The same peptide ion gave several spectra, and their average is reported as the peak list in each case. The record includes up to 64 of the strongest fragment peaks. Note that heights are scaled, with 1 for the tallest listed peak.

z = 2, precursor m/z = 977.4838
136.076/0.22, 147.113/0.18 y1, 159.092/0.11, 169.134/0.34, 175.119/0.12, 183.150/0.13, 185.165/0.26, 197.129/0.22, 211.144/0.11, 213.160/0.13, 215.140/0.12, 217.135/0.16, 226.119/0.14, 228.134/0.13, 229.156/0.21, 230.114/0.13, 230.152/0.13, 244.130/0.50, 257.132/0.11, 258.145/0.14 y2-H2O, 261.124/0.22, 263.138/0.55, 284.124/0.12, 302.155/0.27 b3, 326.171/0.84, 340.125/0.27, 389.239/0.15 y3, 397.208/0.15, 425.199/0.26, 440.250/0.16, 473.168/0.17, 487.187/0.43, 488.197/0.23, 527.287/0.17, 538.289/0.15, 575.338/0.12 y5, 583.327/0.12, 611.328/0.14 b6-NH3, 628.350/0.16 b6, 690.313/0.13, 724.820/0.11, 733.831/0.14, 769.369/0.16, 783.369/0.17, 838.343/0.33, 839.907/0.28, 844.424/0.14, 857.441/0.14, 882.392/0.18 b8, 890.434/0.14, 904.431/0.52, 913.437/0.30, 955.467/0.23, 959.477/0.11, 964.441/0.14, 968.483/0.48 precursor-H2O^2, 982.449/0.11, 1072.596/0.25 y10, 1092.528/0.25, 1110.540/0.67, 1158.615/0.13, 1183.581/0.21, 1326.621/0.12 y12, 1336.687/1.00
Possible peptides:
1. GLMLNVTDPASIESVLEK with a potassium ion in place of a proton (+37.956 Da) (unlocalised) (prob. 0.90)
From protein: 3-oxoacyl-[acyl-carrier-protein] reductase FabG (fabG, P0AEK2); Position in protein: 55-72; Species: Escherichia coli

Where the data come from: Sample organism: Escherichia coli. Tandem mass spectra were obtained by HCD.